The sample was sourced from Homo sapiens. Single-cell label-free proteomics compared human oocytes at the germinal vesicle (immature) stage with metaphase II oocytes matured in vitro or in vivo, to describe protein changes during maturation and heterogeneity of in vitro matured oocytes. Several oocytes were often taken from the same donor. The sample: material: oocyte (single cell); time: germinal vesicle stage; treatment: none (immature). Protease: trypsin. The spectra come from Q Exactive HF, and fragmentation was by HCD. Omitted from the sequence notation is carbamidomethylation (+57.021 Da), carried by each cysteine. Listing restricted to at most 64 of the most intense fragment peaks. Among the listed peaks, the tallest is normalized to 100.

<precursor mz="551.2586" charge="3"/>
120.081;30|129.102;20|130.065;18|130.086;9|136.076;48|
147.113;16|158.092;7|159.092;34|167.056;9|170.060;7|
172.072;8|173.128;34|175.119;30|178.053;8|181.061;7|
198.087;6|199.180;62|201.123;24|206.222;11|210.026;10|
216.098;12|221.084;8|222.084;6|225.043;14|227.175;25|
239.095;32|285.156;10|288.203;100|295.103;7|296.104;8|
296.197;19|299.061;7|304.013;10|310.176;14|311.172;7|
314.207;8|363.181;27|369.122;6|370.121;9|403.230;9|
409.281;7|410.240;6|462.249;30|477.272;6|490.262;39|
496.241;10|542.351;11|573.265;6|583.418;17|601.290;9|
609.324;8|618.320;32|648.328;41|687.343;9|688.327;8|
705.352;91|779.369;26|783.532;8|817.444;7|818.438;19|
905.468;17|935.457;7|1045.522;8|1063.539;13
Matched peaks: 158.092 (y(1)-NH3) | 159.092 (imm. W) | 172.072 (b(2)) | 175.119 (y(1)) | 285.156 (b(3)) | 363.181 (y(3)) | 462.249 (y(4)) | 648.328 (y(5)) | 779.369 (y(6)) | 935.457 (y(8))
Sequence: NGLSESEGVMWVGMR, 0.99
Mods: none
Chemical formula: C69H110N20O23S2
Matched intensity: 19%
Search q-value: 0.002
Protein: NACHT, LRR and PYD domains-containing protein 9 (NLRP9, Q7RTR0)
Position in protein: 418-432
Protein's organism: Homo sapiens
Residues the ladder does not order: N1-G2, S4-E7, G8-V9, G13-M14
Probably mixed in: LLSLYGTSLSQSDIR (3+, m/z 551.63): 227.175 (b(2)) | 288.203 (y(2)) | 314.207 (b(3)) | 403.230 (y(3)) | 490.262 (y(4)) | 618.320 (y(5)) | 705.352 (y(6)) | 818.438 (y(7)) | 905.468 (y(8)) | 1063.539 (y(10))